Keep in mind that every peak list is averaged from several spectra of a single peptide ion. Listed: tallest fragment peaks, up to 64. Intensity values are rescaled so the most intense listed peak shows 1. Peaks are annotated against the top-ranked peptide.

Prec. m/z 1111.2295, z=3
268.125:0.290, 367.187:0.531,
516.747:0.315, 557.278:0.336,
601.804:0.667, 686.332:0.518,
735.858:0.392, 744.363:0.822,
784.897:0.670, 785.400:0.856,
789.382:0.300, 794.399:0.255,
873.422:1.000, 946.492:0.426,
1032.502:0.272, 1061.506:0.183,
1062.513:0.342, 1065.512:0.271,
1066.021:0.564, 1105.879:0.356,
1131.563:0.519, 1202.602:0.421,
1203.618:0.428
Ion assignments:
  516.747 b10^2
  557.278 b11-H2O^2
  601.804 b12^2
  686.332 y5
  735.858 b15-NH3^2
  744.363 b15^2
  784.897 b16-H2O^2
  785.400 b16-NH3^2
  789.382 b7
  873.422 y16^2
  946.492 y7
  1032.502 b10
  1061.506 y8
  1065.512 y20^2
  1066.021 y20^2+i
  1131.563 b11
  1202.602 b12
  1203.618 b12+i
Leading candidate: RPPPPEDAATVAPTSVPSSAASAIDFLTLC[Carbamidomethyl]HR
Conf.: very likely, 90%
Mods: carbamidomethylation on C30; Formula: C145H231N41O47S; Calculated mass: 3330.6667 Da

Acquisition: This one is from Zea mays. How were the ions fragmented? By CID.